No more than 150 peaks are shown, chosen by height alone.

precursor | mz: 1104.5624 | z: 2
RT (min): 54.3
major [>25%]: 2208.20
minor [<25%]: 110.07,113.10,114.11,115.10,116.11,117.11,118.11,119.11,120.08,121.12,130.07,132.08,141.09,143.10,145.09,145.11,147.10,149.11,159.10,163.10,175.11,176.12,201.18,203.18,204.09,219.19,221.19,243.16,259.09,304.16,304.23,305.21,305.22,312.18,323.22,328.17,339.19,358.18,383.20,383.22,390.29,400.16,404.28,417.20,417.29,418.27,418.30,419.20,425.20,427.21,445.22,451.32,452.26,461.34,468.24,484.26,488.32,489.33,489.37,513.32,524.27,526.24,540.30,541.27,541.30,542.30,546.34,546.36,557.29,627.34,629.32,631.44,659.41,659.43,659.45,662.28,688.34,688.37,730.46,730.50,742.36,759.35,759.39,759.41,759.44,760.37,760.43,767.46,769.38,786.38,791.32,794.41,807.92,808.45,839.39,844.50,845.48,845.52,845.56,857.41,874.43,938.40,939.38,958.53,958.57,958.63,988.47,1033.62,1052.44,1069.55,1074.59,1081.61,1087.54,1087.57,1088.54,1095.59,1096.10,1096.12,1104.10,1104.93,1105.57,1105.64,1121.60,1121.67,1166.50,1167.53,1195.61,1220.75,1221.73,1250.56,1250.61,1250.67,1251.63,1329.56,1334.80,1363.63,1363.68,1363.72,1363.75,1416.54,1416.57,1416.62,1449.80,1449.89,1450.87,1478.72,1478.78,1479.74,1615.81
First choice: [iTRAQ8plex]-LAGLADLYVNDAFGTAHR [99%]
PTMs: an iTRAQ 8-plex tag on the N-terminus
Molecular formula: C92[13C]7H154N27[15N]O29
Theoretical neutral mass: 2207.1642 Da
Precursor mass error: -24.4 ppm
Cleavages seen: 14 of 17
Neutral mass: 2207.110 Da
Identified fragments: b1 418.30; b2 489.33; y7 759.39; b6 845.52; y12 1363.68; y9 988.47; prec-H2O 2+ 1095.59; b7 958.57; b8 1121.67; b3 546.36; y8 874.43; reporter ion 116.11; prec-H2O 2+ M+1 1096.10; y11 1250.61; a4 631.44; b4 659.43; b11 1449.80; reporter ion 115.10; a1 390.29; y2 312.18; reporter ion 117.11; reporter ion 121.12; y6 688.34; reporter ion 119.11; reporter ion 118.11; reporter ion 114.11; reporter ion 113.10; y13 1478.72; b5 730.46; y4 484.26; a2 461.34; y10 1087.54; y5-NH3 524.27; y7-NH3 742.36

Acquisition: The biological material was derived from Arachis hypogaea. Sample details: run type: fraction series; material: shell; extract: high-pH reversed-phase peptide fraction; itraq channels: mixed treatment conditions. Digestion of the proteins employed trypsin. The instrument in this experiment was TripleTOF 5600.